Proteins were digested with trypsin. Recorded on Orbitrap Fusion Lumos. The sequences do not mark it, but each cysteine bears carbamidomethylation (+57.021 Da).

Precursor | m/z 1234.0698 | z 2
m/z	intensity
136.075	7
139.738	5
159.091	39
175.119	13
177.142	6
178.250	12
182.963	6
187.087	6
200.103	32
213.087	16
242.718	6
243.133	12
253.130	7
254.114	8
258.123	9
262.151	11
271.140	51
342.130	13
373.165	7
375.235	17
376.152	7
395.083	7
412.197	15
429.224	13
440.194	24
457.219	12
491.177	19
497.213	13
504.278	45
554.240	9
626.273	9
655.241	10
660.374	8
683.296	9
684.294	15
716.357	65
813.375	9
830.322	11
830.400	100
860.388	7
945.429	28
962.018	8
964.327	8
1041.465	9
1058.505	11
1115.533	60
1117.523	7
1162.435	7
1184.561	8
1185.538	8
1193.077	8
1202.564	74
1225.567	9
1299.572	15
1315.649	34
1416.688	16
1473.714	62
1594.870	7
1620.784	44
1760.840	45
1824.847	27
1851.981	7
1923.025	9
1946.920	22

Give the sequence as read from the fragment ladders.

Precursor record: m/z 1234.0698 | charge 2+ | neutral mass 2466.125 Da.

y ions in order from the C-terminus, measured from water plus a proton (19.018):
y1 175.119: +156.101 = R
y2 262.151: +87.032 = S
y3 375.235: +113.084 = L/I
y4 504.278: +129.043 = E
y6 716.357: +212.079 = a gap that fits D + P (order open)
y7 830.400: +114.043 = N
y8 945.429: +115.029 = D
y9 1058.505: +113.076 = L/I
y10 1115.533: +57.028 = G
y11 1202.564: +87.031 = S
y12 1315.649: +113.085 = L/I
y13 1416.688: +101.039 = T
y14 1473.714: +57.026 = G
y15 1620.784: +147.070 = F
y17 1824.847: +204.063 = a gap that fits G + M(+15.99) (order open)
Between the last y ion and the whole peptide (MH+): 642.29 = residues left unassigned

b ladder as read from the N-terminus, with a proton (1.007) as the base:
b2 200.103: +199.096 = a gap that fits A + Q (order open)
b3 271.140: +71.037 = A
b4 457.219: +186.079 = W

b 457.219 plus y 1824.847 differs from the neutral mass plus two protons by 186.07 = W

Together the steps give {199.096}AWW{204.063}FGTLSGLDN{212.079}ELSR, with each open stretch written as its mass. L is written for L/I.

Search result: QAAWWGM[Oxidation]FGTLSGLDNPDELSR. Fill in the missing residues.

The gap of 199.096 is QA, calculated 199.096.
The gap of 204.063 is GM[Oxidation], calculated 204.057.
The gap of 212.079 is PD, calculated 212.080.
Total: 2466.127 Da calculated, 2466.125 Da from the precursor.

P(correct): 0.99
Fragment ions:
y1 +R 175.119
y2 +S 262.151
y3 +L 375.235
y4 +E 504.278
y6 +PD 716.357
y7 +N 830.400
y8 +D 945.429
y9 +L 1058.505
y10 +G 1115.533
y11 +S 1202.564
y12 +L 1315.649
y13 +T 1416.688
y14 +G 1473.714
y15 +F 1620.784
y17 +GM[Oxidation] 1824.847
b2 +QA 200.103
b3 +A 271.140
b4 +W 457.219
y7-NH3 813.375
y11-H2O 1184.561
y11-NH3 1185.538
y17-CH4SO 1760.840
y18-CH4SO 1946.920
b3-H2O 253.130
b3-NH3 254.114
b4-NH3 440.194
b5-NH3 626.273
b6-NH3 683.296
b7-NH3 830.322
a4 429.224
precursor-NH3(2+) 1225.567
int. PD 213.087
int. EL 243.133
int. AW 258.123
int. PDE 342.130
int. WW 373.165
immonium W 159.091